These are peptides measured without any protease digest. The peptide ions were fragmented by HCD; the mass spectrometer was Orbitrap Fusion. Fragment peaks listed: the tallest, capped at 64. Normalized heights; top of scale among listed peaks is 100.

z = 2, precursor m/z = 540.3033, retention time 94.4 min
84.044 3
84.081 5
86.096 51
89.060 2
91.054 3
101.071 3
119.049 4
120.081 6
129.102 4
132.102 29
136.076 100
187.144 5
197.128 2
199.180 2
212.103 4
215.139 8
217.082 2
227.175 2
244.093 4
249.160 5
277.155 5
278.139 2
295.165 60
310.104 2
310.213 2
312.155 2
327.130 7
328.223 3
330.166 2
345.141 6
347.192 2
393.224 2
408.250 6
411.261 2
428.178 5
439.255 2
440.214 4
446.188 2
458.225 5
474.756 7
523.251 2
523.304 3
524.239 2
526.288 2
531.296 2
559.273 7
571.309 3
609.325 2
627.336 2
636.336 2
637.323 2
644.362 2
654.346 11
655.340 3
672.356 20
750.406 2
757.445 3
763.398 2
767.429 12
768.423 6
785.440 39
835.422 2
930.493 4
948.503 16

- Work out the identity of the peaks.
  y1 +L 132.102
y2 +Y 295.165
y3 +I 408.250
b2 +LT 215.139
b3 +D 330.166
b4 +Q 458.225
b5 +T 559.273
b6 +L 672.356
b7 +I 785.440
b8 +Y 948.503
y2-H2O 277.155
b2-H2O 197.128
b3-H2O 312.155
b4-H2O 440.214
b6-H2O 654.346
b7-H2O 767.429
b8-H2O 930.493
a2 187.144
a6 644.362
a7 757.445
precursor-H2O++ 531.296
int LI-CO 199.180
int TD 217.082
int LI 227.175
int DQ 244.093
int TLI-H2O 310.213
int TDQ-H2O 327.130
int TLI 328.223
int TDQ 345.141
int TDQT 446.188
Q-NH3 immonium 84.044
L/I immonium 86.096
Q immonium 101.071
Y immonium 136.076

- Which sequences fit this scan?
  1) LTDQTLIYL (0.99)

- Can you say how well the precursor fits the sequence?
  Calculated m/z: 540.3028; error: +0.9 ppm.

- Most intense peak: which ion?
  You are looking at Y immonium at m/z 136.076, which corresponds to the immonium ion of tyrosine.

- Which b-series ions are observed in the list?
  b2, b3, b4, b5, b6, b7 and b8.

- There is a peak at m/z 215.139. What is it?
  Ion b2 is the peak at m/z 215.139: the first 2 residues (LT), charge 1+.